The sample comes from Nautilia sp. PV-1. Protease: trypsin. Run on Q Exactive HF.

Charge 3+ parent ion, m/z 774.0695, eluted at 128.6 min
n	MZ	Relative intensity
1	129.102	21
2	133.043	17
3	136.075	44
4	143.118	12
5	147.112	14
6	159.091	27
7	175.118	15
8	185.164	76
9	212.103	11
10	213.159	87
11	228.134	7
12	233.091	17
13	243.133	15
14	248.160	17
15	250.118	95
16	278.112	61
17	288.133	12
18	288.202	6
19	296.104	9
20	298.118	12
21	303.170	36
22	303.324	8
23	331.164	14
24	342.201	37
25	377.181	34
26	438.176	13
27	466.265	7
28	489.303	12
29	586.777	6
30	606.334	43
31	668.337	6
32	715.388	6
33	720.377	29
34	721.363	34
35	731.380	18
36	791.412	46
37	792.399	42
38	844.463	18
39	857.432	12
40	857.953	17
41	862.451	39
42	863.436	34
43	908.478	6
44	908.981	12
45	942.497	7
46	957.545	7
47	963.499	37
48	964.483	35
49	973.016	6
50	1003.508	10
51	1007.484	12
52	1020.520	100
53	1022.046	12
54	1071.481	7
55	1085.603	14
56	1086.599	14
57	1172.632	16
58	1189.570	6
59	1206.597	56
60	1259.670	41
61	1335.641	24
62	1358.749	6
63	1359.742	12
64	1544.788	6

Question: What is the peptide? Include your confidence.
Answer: NYVQTGIDAVSSGAIIHQATFK
Match confidence: 99%

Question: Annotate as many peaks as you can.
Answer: y1-H2O = 129.102 | imm Y = 136.075 | y1 = 147.112 | a2 = 250.118 | b2 = 278.112 | b3 = 377.181 | y4 = 466.265 | y14++ = 715.388 | y6 = 731.380 | y7 = 844.463 | y17++ = 857.953 | y18++ = 908.478 | y18++ iso1 = 908.981 | y8 = 957.545 | b19++ = 963.499 | y20++ = 1022.046 | y10 = 1085.603 | y10 iso1 = 1086.599 | y11 = 1172.632 | y12 = 1259.670 | y13 = 1358.749 | y15 = 1544.788

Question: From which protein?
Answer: nicotinate-nucleotide diphosphorylase (carboxylating) (nadC, B9L7L6, Nautilia profundicola), residues 244 to 265.

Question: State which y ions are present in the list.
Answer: y1, y4, y6, y7, y8, y10, y11, y12, y13, y14, y15, y17, y18 and y20.